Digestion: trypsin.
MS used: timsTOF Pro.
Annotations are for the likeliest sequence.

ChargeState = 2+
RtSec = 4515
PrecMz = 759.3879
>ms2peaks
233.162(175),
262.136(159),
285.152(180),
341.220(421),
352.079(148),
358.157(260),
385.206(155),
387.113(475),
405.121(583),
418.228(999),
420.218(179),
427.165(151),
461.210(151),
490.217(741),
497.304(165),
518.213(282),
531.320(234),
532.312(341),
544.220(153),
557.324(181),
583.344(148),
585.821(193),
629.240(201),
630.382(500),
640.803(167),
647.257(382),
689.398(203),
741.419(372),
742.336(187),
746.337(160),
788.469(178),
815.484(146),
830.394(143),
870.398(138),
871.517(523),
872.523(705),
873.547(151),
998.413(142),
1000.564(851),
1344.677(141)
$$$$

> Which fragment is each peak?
{"262.136": "y(2)", "418.228": "y(4)", "531.320": "y(5)", "630.382": "y(6)", "871.517": "y(8)", "1000.564": "y(9)", "557.324": "y(10)^2", "405.121": "b(4)", "518.213": "b(5)", "647.257": "b(6)", "741.419": "y(7)-NH3", "387.113": "b(4)-H2O", "629.240": "b(6)-H2O", "742.336": "b(7)-H2O", "870.398": "b(8)-H2O", "341.220": "LQV internal", "358.157": "DLE internal", "385.206": "IGVD internal"}

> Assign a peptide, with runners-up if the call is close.
SDSDLELQVIGVDK (prob. 99%)

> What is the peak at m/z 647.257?
The ion b(6) gives the peak at m/z 647.257; it corresponds to the first 6 residues (SDSDLE), charge 1+.

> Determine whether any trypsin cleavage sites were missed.
None present.